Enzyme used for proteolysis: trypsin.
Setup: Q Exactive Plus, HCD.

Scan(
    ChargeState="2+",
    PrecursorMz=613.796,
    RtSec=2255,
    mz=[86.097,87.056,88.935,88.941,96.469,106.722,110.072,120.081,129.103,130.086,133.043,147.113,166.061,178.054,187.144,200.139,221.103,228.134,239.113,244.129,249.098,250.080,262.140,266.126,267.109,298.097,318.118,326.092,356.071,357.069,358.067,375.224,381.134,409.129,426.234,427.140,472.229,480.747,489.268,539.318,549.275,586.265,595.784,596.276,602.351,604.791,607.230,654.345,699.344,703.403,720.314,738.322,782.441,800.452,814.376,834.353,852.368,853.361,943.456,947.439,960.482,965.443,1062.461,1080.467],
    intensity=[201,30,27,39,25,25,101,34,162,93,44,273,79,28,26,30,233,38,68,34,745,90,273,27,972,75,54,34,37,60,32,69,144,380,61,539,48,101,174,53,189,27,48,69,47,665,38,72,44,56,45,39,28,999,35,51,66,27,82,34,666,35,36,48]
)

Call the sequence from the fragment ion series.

A precursor at m/z 613.796 with charge 2+ means a neutral mass of 1225.577 Da.

y series read C-terminus first; origin at water plus a proton (19.018):
y1 147.113: +128.095 = K
y2 262.140: +115.027 = D
y3 375.224: +113.084 = L/I
y4 489.268: +114.044 = N
y5 602.351: +113.083 = L/I
y6 703.403: +101.052 = T
y7 800.452: +97.049 = P
y8 960.482: +160.030 = C(+57.02)
Delta (MH+ - last y): 266.10 = a mass that would fit E + H

b ions, from the N-terminus, starting at a proton (1.007):
b2 267.109: +266.102 = a mass that would fit E + H
b3 427.140: +160.031 = C(+57.02)
b ion 738.322: +311.182 = a gap, left open
b ion 852.368: +114.046 = N
b ion 965.443: +113.075 = L/I
Delta (MH+ - H2O - last b): 243.13 = a mass that would fit D + K, or R + S

These steps get as far as [266.102]C(cam)PTLNLDK, leaving the gaps open. L is written for L/I.

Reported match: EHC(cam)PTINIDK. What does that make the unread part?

Gap 266.102 -> EH (266.102)
Its calculated mass is 1225.576 Da, and the precursor gives 1225.577.

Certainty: 0.99
Peak labels: 86.097: L/I immonium; 87.056: N immonium; 110.072: H immonium; 129.103: y1-H2O+; 130.086: y1-NH3+; 133.043: C(cam) immonium; 147.113: y1+; 200.139: internal IN-CO; 228.134: internal IN; 239.113: a2+; 244.129: y2-H2O+; 249.098: b2-H2O+; 262.140: y2+; 267.109: b2+; 298.097: internal HC(cam); 375.224: y3+; 409.129: b3-H2O+; 426.234: internal PTIN; 427.140: b3+; 472.229: y8-NH3++; 480.747: y8++; 489.268: y4+; 539.318: internal PTINI; 549.275: y9++; 602.351: y5+; 604.791: precursor-H2O++; 607.230: b5-H2O+; 654.345: internal PTINID; 703.403: y6+; 720.314: b6-H2O+; 738.322: b6+; 782.441: y7-H2O+; 800.452: y7+; 834.353: b7-H2O+; 852.368: b7+; 943.456: y8-NH3+; 947.439: b8-H2O+; 960.482: y8+; 965.443: b8+; 1062.461: b9-H2O+